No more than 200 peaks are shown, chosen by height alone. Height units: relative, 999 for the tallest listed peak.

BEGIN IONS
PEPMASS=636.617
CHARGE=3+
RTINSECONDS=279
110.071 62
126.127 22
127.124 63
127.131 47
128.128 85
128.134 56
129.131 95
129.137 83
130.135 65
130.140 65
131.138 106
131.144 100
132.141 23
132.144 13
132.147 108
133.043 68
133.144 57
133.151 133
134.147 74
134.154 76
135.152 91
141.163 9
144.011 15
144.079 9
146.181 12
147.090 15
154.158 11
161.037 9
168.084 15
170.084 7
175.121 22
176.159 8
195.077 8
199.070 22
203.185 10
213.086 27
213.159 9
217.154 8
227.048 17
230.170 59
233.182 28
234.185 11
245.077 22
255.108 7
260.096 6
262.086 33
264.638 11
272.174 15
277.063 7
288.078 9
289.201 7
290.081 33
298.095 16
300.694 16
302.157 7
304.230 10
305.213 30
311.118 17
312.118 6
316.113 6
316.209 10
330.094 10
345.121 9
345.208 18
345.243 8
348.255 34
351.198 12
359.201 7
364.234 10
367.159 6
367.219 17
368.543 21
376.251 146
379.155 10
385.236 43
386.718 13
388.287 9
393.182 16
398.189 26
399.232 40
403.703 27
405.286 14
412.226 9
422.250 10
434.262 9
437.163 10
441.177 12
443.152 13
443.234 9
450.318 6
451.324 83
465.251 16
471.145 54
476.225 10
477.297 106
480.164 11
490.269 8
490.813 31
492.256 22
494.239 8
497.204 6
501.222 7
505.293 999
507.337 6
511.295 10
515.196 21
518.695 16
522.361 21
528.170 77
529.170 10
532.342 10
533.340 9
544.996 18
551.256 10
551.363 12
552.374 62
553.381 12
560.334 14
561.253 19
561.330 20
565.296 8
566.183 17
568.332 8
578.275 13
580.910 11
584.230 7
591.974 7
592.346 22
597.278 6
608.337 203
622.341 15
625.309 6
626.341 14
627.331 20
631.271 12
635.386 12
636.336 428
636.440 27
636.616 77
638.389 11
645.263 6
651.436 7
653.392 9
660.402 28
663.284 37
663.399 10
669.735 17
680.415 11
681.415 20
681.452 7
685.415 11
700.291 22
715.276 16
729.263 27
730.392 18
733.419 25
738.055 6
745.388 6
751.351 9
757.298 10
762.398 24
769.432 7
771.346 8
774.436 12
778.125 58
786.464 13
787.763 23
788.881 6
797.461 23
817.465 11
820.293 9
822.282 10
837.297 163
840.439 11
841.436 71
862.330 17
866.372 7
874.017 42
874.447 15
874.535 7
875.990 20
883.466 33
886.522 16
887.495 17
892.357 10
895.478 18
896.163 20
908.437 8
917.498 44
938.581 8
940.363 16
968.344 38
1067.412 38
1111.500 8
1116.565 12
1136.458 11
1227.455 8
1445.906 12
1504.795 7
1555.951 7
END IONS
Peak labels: 110.071 -> imm. H | 126.127 -> reporter ion | 127.124 -> reporter ion | 127.131 -> reporter ion | 128.128 -> reporter ion | 128.134 -> reporter ion | 129.131 -> reporter ion | 129.137 -> reporter ion | 130.135 -> reporter ion | 130.140 -> reporter ion | 131.138 -> reporter ion | 131.144 -> reporter ion | 132.141 -> reporter ion | 132.144 -> reporter ion | 132.147 -> reporter ion | 133.043 -> imm. C(cam) | 133.144 -> reporter ion | 133.151 -> reporter ion | 134.147 -> reporter ion | 134.154 -> reporter ion | 135.152 -> reporter ion | 305.213 -> whole tag | 311.118 -> b2 | 312.118 -> b2 M+1 | 412.226 -> y4-H2O++ | 443.152 -> a3 | 451.324 -> y1 | 471.145 -> b3 | 528.170 -> b4 | 529.170 -> b4 M+1 | 552.374 -> y2 | 553.381 -> y2 M+1 | 636.616 -> precursor+++ | 663.399 -> y3-H2O | 669.735 -> b11-H2O++ | 681.415 -> y3 | 729.263 -> b12++ | 837.297 -> b7 | 841.436 -> y4 | 968.344 -> b8 | 1067.412 -> b9 | 1227.455 -> b10
Possible peptides:
  (ac)-MHC(cam)GPPDMVC(cam)ETK(tmtpro) (prob. 99%)
Calculated monoisotopic mass: 1906.8370 Da | Bond coverage: 9 of 12 | From protein: N-acetylaspartate synthetase (NAT8L, Q8N9F0) | Protein positions: 1-13 | Organism: Homo sapiens | Order not fixed by the main ion series: M1-H2, P5-D7

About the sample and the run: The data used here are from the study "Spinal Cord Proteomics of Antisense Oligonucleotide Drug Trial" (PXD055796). Species of origin: Homo sapiens. Conditions of this sample: run type: fraction series; material: spinal cord tissue; extract: high-pH reversed-phase peptide fraction; fraction: 43. Digestion was done with trypsin. Spectra from Orbitrap Astral, fragmentation method HCD.